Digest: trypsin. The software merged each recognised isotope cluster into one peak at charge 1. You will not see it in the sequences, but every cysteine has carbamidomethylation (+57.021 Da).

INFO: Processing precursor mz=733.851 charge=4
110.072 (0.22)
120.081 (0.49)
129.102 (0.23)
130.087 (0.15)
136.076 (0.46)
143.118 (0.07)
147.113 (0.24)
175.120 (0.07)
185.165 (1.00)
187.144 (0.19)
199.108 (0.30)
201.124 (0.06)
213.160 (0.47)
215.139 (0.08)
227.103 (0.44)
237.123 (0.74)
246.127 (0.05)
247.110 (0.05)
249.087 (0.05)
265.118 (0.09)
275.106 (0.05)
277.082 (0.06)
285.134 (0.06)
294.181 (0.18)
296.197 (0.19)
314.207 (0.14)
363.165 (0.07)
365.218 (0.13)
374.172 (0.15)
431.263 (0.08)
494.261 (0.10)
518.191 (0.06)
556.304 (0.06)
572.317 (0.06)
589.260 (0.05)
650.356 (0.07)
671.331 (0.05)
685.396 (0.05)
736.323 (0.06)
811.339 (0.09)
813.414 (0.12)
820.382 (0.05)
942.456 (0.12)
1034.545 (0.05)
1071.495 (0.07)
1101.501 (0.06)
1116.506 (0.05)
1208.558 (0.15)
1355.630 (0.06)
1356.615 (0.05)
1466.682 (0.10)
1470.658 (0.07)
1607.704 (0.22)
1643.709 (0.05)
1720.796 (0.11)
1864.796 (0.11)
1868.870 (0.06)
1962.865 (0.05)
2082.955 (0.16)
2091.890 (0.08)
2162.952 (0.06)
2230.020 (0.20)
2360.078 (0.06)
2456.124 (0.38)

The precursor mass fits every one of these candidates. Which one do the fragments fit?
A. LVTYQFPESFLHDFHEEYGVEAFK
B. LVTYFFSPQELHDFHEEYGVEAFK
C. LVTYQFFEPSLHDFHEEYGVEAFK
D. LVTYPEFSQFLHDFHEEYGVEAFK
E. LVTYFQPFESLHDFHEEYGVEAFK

Answer: D
b and y ion matches: 16 for A, 16 for B, 16 for C, 18 for D and 16 for E.

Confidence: confident, 99%
Peak assignments:
| m/z | ion |
|---|---|
| 110.072 | Imm-H |
| 120.081 | Imm-F |
| 129.102 | y(1)-18 |
| 130.087 | y(1)-17 |
| 136.076 | Imm-Y |
| 147.113 | y(1) |
| 185.165 | a(2) |
| 199.108 | internal PE-28 |
| 201.124 | internal VT |
| 213.160 | b(2) |
| 227.103 | internal PE |
| 237.123 | internal TY-28 |
| 247.110 | internal TY-18 |
| 265.118 | internal TY |
| 285.134 | internal FH |
| 294.181 | y(2) |
| 296.197 | b(3)-18 |
| 314.207 | b(3) |
| 363.165 | internal FSQ |
| 365.218 | y(3) |
| 374.172 | internal PEF |
| 494.261 | y(4) |
| 589.260 | internal PEFSQ |
| 650.356 | y(6) |
| 813.414 | y(7) |
| 942.456 | y(8) |
| 1071.495 | y(9) |
| 1208.558 | y(10) |
| 1355.630 | y(11) |
| 1470.658 | y(12) |
| 1607.704 | y(13) |
| 1720.796 | y(14) |
| 2082.955 | y(17) |
| 2230.020 | y(18) |
| 2456.124 | y(20) |